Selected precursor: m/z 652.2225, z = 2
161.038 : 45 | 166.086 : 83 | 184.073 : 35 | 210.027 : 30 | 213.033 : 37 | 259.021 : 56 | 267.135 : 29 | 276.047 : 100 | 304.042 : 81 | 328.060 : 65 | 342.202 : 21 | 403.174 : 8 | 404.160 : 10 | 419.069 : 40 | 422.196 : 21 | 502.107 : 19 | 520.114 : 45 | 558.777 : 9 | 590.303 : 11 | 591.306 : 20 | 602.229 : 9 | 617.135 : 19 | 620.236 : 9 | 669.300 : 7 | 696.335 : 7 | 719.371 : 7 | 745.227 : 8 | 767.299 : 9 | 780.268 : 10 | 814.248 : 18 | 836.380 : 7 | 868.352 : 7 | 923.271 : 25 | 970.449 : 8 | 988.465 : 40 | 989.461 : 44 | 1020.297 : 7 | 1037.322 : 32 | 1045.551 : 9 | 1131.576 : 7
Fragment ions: no ion series assigned
Best hit: none found

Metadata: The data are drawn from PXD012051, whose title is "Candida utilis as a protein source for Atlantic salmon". The sample was sourced from Salmo salar. Proteins were digested with trypsin. Run on Q Exactive.